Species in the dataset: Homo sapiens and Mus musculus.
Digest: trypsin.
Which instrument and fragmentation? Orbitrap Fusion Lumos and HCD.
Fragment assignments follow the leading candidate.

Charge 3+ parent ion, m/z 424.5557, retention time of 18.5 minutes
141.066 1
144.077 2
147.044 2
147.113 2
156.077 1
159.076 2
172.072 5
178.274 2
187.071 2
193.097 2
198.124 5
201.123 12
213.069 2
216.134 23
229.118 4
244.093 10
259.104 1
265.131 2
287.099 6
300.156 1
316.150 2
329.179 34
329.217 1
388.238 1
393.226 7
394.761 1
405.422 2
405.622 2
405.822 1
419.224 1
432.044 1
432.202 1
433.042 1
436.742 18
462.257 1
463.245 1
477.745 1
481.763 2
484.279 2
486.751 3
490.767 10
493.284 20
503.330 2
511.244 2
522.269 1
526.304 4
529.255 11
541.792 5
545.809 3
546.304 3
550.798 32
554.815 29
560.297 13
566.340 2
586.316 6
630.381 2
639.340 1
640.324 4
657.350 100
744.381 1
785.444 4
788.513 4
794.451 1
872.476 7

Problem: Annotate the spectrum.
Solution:
147.113,y1
463.245,y3
560.297,y4
657.350,y5
329.179,y5^2
785.444,y6
393.226,y6^2
872.476,y7
436.742,y7^2
493.284,y8^2
550.798,y9^2
586.316,y10^2
172.072,b2
287.099,b3
640.324,y5-17
484.279,y8-18^2
541.792,y9-18^2
144.077,a2
259.104,a3
159.076,int(AD-28)
187.071,int(AD)
198.124,int(SK-18)
201.123,int(LS)
216.134,int(SK)
229.118,int(DL)
300.156,int(ADL)
316.150,int(DLS)
329.217,int(LSK)
511.244,int(PPC[+57.0215]R)

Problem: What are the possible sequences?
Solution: [+43.0058]-GADLSKPPC[+57.0215]RK (prob. 0.85)

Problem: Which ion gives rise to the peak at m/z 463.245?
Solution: m/z 463.245 is y3: the last 3 residues (CRK), charge 1+.